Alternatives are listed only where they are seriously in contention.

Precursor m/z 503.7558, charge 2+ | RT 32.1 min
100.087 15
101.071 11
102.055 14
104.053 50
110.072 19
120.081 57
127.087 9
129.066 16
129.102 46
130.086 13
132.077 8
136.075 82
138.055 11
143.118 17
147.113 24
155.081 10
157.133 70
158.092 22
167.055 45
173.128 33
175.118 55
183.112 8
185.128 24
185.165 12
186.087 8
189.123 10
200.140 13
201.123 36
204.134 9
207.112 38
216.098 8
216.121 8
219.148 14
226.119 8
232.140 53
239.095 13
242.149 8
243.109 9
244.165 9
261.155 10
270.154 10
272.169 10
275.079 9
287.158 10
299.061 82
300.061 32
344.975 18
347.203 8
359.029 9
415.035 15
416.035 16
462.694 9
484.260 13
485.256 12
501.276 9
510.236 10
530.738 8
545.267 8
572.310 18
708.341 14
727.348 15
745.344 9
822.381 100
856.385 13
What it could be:
1. ALGGGGGSFAGR (90%)
PTMs: none
Precursor error: -2.1 ppm
Explained intensity: 29%
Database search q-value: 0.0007
Protein: WRKY domain-containing protein (AXG93_3846s1090, A0A176VKW7)
Protein's organism: Marchantia polymorpha
Observed mass: 1005.497 Da
Identified fragments:
100.087 15 ?
101.071 11 ?
102.055 14 ?
104.053 50 ?
110.072 19 ?
120.081 57 imm. F
127.087 9 ?
129.066 16 ?
129.102 46 ?
130.086 13 ?
132.077 8 ?
136.075 82 ?
138.055 11 ?
143.118 17 ?
147.113 24 ?
155.081 10 ?
157.133 70 a2
158.092 22 y1-17
167.055 45 ?
173.128 33 ?
175.118 55 y1
183.112 8 ?
185.128 24 b2
185.165 12 ?
186.087 8 ?
189.123 10 ?
200.140 13 ?
201.123 36 ?
204.134 9 ?
207.112 38 ?
216.098 8 ?
216.121 8 ?
219.148 14 ?
226.119 8 ?
232.140 53 y2
239.095 13 ?
242.149 8 b3
243.109 9 ?
244.165 9 ?
261.155 10 ?
270.154 10 ?
272.169 10 ?
275.079 9 ?
287.158 10 ?
299.061 82 ?
300.061 32 ?
344.975 18 ?
347.203 8 ?
359.029 9 ?
415.035 15 ?
416.035 16 ?
462.694 9 ?
484.260 13 ?
485.256 12 ?
501.276 9 ?
510.236 10 ?
530.738 8 ?
545.267 8 ?
572.310 18 ?
708.341 14 y8
727.348 15 ?
745.344 9 ?
822.381 100 y10
856.385 13 ?

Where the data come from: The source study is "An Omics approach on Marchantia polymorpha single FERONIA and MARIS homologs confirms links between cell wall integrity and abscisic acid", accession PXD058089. In terms of species, the sample is from Marchantia polymorpha. Digestion enzyme: trypsin. The spectra come from Q Exactive Plus, and fragmentation was by HCD.